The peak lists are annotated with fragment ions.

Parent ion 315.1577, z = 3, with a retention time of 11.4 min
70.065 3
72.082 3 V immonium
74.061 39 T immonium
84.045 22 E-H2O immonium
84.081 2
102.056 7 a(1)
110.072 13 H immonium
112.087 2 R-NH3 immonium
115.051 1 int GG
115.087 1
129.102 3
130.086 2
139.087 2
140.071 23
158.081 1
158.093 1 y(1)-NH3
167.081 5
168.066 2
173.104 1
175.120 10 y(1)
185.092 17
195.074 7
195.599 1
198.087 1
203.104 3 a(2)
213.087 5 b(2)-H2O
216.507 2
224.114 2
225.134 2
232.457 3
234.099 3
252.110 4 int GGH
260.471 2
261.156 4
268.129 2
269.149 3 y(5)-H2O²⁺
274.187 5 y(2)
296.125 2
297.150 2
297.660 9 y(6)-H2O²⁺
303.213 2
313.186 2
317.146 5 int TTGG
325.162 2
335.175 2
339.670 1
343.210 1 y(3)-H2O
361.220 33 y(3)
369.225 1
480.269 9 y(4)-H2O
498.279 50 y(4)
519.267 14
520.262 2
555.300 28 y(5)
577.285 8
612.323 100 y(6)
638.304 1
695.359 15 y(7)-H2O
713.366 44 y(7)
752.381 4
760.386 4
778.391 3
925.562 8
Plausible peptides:
1. ETTGGHSVR | 99%
Theoretical neutral mass: 942.4519 Da | Error: -0.7 ppm | Intensity explained: 74% | Bonds covered: 7 of 8 | Protein match: Dual E2 ubiquitin-conjugating enzyme/E3 ubiquitin-protein ligase BIRC6 (BIRC6, Q9NR09) | Location: 4646-4654 | Organism: Homo sapiens | Measured neutral mass: 942.451 Da | Stretches of unproven order: E1-T2

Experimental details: The material is from Homo sapiens. Keep in mind that nobody digested this sample with a protease before measuring it. The measurements were made on orbitrap.